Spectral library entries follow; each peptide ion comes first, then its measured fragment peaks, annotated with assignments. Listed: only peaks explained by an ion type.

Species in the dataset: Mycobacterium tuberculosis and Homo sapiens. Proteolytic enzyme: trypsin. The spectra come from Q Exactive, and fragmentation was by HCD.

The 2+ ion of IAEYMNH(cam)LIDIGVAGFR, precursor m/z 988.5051
110.071	287	H immonium
120.081	539	F immonium
136.075	257	Y immonium
175.119	532	y1
185.128	379	b2
314.171	310	b3
606.335	384	y6
627.851	315	y11++
684.871	174	y12++
719.418	999	y7
831.924	214	y14++
834.445	448	y8
888.403	237	a7
896.444	200	y15++
916.389	316	b7
931.966	172	y16++
947.530	669	y9
979.997	256	p-NH3++
1029.480	197	b8
1060.612	605	y10
1254.695	300	y11
1257.594	267	b10
1368.735	232	y12
Confidence in the match: 90%

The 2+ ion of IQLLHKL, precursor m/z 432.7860
101.071	153	Q immonium
110.071	999	H immonium
225.122	157	b2-NH3
242.149	295	b2
260.196	259	y2
364.233	258	internal LLH
397.255	276	y3
510.339	103	y4
623.421	117	y5
734.456	121	y6-NH3
Confidence in the match: 95%

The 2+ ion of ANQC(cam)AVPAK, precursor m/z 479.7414
101.071	135	Q immonium
129.102	330	y1-H2O
130.086	164	y1-NH3
141.102	100	internal PA-CO
147.113	317	y1
158.092	160	a2
169.060	149	b2-NH3
169.097	132	internal PA
186.087	121	b2
218.150	187	y2
232.075	67	internal C(cam)A
297.119	85	b3-NH3
314.147	57	b3
315.202	999	y3
360.133	67	internal QC(cam)A
414.269	84	y4
485.308	89	y5
645.333	72	y6
Confidence in the match: 99%

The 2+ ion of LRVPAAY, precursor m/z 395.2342
136.075	999	Y immonium
182.081	761	y1
253.119	88	y2
253.165	367	b2-NH3
270.192	246	b2
341.266	98	a3
352.234	83	b3-NH3
369.259	208	b3
509.355	564	a5
537.350	511	b5
580.392	736	a6
608.387	274	b6
Confidence in the match: 90%